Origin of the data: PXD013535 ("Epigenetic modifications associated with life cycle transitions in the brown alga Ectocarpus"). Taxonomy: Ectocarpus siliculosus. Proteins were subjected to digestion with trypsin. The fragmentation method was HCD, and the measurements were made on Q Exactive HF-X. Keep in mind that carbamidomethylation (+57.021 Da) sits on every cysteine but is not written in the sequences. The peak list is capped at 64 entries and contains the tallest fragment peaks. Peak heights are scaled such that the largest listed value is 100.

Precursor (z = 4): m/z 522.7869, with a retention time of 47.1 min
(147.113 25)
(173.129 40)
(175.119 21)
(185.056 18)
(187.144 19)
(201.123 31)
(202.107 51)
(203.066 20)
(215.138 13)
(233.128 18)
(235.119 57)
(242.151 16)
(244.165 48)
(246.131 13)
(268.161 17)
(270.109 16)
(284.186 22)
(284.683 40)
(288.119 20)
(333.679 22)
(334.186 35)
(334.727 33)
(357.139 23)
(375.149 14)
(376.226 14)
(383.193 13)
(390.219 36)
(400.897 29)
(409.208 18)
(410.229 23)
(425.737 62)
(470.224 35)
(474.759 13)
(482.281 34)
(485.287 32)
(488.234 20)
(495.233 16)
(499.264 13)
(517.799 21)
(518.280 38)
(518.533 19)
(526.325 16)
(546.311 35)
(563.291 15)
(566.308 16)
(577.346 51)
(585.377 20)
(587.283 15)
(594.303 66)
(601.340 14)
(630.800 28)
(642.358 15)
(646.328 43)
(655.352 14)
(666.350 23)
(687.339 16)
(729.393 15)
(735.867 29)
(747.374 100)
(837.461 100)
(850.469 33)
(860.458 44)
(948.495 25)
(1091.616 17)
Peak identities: 175.119 y_1 +R, 646.328 y_5, 747.374 y_6 +T, 860.458 y_7 +L, 499.264 y_8++ +H, 563.291 y_10++ +AG, 655.352 y_12++ +AI, 268.161 b_5++, 666.350 b_6 +M, 333.679 b_6++, 390.219 b_7++ +L, 850.469 b_8 +A, 425.737 b_8++, 482.281 b_9++ +I, 517.799 b_10++ +A, 1091.616 b_11 +G, 546.311 b_11++, 410.229 b_12+++ +H, 948.495 b_18-H2O++, 518.280 prec-H2O++++, 518.533 prec-NH3++++, 242.151 IAG internal
Best hit: HGRIAMLAIAGHLTQQNTR 99%
Modifications: none | Theoretical neutral mass: 2087.1171 Da | Bond coverage: 11 of 18 | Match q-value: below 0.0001 | Residues the ladder does not order: H1-A5, Q15-T18